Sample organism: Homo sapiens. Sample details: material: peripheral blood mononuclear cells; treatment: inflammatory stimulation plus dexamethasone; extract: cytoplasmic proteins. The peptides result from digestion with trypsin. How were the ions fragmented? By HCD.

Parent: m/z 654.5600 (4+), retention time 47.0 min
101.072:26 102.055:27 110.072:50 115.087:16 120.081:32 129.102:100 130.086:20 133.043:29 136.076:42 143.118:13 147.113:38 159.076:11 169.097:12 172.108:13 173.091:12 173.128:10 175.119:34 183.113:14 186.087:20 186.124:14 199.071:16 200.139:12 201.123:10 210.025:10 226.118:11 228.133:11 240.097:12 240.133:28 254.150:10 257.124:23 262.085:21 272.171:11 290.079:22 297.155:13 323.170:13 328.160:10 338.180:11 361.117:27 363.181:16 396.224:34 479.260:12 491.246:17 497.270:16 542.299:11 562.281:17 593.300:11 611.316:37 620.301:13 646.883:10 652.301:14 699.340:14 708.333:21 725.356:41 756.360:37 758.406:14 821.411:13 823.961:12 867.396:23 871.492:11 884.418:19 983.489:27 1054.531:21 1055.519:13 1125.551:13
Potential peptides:
1. [Carbamyl]-M[Oxidation]VAAATNNLC[Carbamidomethyl]EAANAAVQGHASQEK | 0.90
PTMs: carbamylation on the N-terminus, oxidation on M1 and carbamidomethylation on C10
Cleavages seen: 10 of 24
Protein: Talin-1 (TLN1, Q9Y490)
Location: 2399-2423
Protein's organism: Homo sapiens
Measured neutral mass: 2614.211 Da
Order not shown by the fragments: M1-A13, S22-E24
Identified fragments:
Q immonium 101.072
E immonium 102.055
H immonium 110.072
y1-H2O 129.102
y1-NH3 130.086
C(cam) immonium 133.043
y1 147.113
b2-CH4SO 226.118
internal AAN 257.124
b3-CH4SO 297.155
internal AANA 328.160
internal C[Carbamidomethyl]EA 361.117
y4 491.246
y5 562.281
y12^2 620.301
y6 699.340
y7 756.360
y8-NH3 867.396
y8 884.418
y9 983.489
y10 1054.531
y11 1125.551